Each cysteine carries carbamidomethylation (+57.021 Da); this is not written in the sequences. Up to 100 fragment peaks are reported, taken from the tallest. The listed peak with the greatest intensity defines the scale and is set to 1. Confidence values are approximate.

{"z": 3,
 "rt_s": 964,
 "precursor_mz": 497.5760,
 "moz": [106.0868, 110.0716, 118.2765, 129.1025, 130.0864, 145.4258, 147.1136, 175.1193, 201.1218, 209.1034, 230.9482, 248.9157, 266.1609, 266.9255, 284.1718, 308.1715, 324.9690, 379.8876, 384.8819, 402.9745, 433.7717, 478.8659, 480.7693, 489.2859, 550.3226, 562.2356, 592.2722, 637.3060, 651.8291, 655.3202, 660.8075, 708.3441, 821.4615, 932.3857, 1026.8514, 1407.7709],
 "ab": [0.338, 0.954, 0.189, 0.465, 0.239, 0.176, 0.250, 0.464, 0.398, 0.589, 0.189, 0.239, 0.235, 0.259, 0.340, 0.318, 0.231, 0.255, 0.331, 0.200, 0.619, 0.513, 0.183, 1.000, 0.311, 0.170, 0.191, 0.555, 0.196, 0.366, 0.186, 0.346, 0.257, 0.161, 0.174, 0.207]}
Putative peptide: VAHAFEQATDHHK, confident
Mods: none; Theoretical neutral mass: 1489.7062 Da; Precursor error: -0.0 ppm; Intensity explained: 37%; Backbone bonds with an ion: 7 of 12; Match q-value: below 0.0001; Protein: Glutamyl-tRNA(Gln) amidotransferase subunit A (gatA, A0ABM5LTF3); Order not shown by the fragments: V1-A2, A4-E6, T9-H11
Peak assignments: 110.0716 [immonium H], 637.3060 [y5], 129.1025 [y1-H2O], 655.3202 [b6], 708.3441 [y6], 284.1718 [y2], 308.1715 [b3], 147.1136 [y1], 130.0864 [y1-NH3], 266.1609 [y2-H2O], 592.2722 [y10 2+], 660.8075 [y11 2+]

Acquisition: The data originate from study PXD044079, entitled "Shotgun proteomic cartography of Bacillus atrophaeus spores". Source species: Bacillus atrophaeus ATCC 9372. Recorded for this sample: strain: ATCC 9372; material: spores; extract: SDS-PAGE single band, trypsin digest. The peptides result from digestion with trypsin. What were the spectra measured on? Q Exactive HF.